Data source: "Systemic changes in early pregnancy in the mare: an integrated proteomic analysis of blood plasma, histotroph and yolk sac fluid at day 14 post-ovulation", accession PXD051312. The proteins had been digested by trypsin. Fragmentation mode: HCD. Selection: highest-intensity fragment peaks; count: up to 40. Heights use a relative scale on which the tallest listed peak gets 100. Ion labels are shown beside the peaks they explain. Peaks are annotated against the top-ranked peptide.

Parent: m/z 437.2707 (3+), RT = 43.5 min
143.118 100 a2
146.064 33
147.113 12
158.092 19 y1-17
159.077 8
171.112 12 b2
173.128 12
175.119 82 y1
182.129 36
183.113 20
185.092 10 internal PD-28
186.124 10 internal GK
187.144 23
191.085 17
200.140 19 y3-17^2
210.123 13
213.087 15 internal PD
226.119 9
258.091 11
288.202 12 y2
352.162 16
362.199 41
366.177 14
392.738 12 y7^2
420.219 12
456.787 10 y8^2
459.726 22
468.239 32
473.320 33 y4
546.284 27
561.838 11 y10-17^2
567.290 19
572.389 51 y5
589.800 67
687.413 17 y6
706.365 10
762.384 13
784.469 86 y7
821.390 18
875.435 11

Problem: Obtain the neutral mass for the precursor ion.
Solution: Evaluating 3 × (m/z − 1.00728) gives 1308.790 Da.

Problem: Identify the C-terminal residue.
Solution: R = arginine.

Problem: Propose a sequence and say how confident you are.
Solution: GIQVKPDVGKLR 0.99

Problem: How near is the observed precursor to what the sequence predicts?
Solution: Using the theoretical m/z of 437.2699, one obtains an error of +1.9 ppm.